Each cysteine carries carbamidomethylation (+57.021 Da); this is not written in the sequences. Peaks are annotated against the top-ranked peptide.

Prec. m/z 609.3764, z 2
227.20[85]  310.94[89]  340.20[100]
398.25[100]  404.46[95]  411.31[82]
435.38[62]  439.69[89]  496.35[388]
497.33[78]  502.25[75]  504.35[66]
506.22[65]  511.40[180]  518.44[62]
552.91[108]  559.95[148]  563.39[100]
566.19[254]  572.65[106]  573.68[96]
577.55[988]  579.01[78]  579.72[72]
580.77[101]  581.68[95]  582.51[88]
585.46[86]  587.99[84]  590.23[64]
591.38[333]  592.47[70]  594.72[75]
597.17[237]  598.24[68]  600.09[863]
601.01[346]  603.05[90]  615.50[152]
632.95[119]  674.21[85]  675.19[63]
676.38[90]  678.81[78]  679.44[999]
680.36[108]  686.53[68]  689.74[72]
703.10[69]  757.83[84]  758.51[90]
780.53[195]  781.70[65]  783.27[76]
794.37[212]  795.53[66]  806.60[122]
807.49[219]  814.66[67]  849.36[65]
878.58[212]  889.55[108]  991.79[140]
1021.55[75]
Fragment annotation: 679.44 -> y5, 807.49 -> y6, 404.46 -> y6(2+), 878.58 -> y7, 991.79 -> y8, 496.35 -> y8(2+), 552.91 -> y9(2+), 227.20 -> b2, 411.31 -> b4, 340.20 -> b3 or y5(2+), 600.09 -> precursor-H2O(2+), 680.36 -> y5+i
Candidate peptides:
1. ILIAKPIM[+15.9949]FR, 65%
2. ILIAKP[+15.9949]IMFR, 30%
The fragments leave the site open.
Protein's organism: Homo sapiens

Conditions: The sample was taken from Homo sapiens. Recorded for this sample: strain: BT474; material: isolated integrin-associated adhesion complexes. Spectrometer: LTQ FT. The fragment scans are low resolution (about ±0.5 m/z).